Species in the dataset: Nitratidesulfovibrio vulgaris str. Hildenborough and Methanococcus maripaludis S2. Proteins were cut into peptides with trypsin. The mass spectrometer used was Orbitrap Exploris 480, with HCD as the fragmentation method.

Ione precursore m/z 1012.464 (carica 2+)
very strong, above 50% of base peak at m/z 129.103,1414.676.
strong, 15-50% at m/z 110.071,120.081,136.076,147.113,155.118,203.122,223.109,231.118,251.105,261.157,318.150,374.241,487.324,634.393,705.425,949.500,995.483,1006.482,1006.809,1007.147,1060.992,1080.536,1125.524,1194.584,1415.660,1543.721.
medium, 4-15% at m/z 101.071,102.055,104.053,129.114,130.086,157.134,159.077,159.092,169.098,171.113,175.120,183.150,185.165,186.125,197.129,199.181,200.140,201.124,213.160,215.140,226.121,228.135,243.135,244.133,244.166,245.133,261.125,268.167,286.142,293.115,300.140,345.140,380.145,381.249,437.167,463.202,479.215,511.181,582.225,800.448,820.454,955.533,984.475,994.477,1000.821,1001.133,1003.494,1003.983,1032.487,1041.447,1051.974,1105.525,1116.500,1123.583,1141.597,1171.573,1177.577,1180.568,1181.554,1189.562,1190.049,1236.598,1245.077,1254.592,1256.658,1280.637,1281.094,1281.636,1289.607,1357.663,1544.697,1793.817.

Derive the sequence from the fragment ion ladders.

For precursor m/z 1012.464 and charge 2+: neutral mass 2022.913 Da.

Starting from water plus a proton (19.018), the y series reads from the C-terminus:
y1 147.113: +128.095 = K
y2 261.157: +114.044 = N
y3 374.241: +113.084 = L/I
y4 487.324: +113.083 = L/I
y5 634.393: +147.069 = F
y6 705.425: +71.032 = A
y7 820.454: +115.029 = D
y8 949.500: +129.046 = E
y9 1080.536: +131.036 = M
y10 1194.584: +114.048 = N
y11 1357.663: +163.079 = Y
y12 1414.676: +57.013 = G
y13 1543.721: +129.045 = E
y15 1793.817: +250.096 = maybe C + F, or S + Y; order not shown
MH+ - last y ion: 230.10 = maybe E + T, or M + V; order not shown

b fragments, read from the N-terminus, starting with one proton (1.007):
b2 231.118: +230.111 = maybe M + V; order not shown
b3 318.150: +87.032 = S

The complement of y 1543.721 lies 163.06 from b 318.150: Y

These steps get as far as {230.111}SYEGYNMEDAFLLNK, leaving the gaps open. Read L as L or I.

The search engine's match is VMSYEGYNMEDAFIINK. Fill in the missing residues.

- VM: calculated 230.109, observed 230.111
Whole peptide: calculated 2022.907 Da, measured 2022.913.

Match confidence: 0.99
Peak assignments: immonium E at 102.055, immonium M at 104.053, immonium F at 120.081, y1-H2O at 129.103, y1-NH3 at 130.086, immonium Y at 136.076, y1 at 147.113, a2 at 203.122, b2 at 231.118, y2-NH3 at 244.133, y2 at 261.157, b3-H2O at 300.140, b3 at 318.150, y3 at 374.241, internal SYE at 380.145, internal SYEG at 437.167, b4-H2O at 463.202, y4 at 487.324, y5 at 634.393, y6 at 705.425, y7 at 820.454, y8 at 949.500, y9 at 1080.536, y10-NH3 at 1177.577, y10 at 1194.584, y11 at 1357.663, y12 at 1414.676, y13 at 1543.721, y15 at 1793.817